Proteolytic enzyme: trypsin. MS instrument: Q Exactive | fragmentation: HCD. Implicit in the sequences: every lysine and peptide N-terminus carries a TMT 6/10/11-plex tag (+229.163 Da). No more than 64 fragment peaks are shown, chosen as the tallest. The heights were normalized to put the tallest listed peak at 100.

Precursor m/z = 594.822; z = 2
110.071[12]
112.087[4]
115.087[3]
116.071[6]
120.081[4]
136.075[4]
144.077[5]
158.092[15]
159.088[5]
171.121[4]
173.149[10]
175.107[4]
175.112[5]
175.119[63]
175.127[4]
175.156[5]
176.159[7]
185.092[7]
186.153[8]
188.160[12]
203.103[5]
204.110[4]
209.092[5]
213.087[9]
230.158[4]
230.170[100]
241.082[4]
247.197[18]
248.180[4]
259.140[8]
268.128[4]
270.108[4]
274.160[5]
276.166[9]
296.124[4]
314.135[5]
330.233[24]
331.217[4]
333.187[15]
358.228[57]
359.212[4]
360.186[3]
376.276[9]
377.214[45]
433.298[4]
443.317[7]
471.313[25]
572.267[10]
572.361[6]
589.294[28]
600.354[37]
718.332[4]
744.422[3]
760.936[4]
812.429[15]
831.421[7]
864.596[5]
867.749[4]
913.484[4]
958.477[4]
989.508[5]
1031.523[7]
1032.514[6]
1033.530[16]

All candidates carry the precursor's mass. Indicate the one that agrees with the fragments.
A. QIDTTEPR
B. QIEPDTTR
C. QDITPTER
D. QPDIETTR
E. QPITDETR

Answer: B
b and y ion matches: 5 for A, 11 for B, 3 for C, 7 for D and 5 for E.

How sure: 0.90
Peak labels: 112.087 is Imm-R-17 | 158.092 is y1-17 | 175.107 is int(TT-28) | 175.119 is y1 | 185.092 is int(PD-28) | 203.103 is int(TT) | 213.087 is int(PD) | 230.170 is cleaved tag | 259.140 is y2-17 | 276.166 is y2 | 296.124 is int(PDT-18) | 314.135 is int(PDT) | 330.233 is a1 | 358.228 is b1 | 360.186 is y3-17 | 377.214 is y3 | 443.317 is a2 | 471.313 is b2 | 572.267 is y5-17 | 572.361 is a3 | 589.294 is y5 | 600.354 is b3 | 718.332 is y6 | 812.429 is b5 | 831.421 is y7 | 913.484 is b6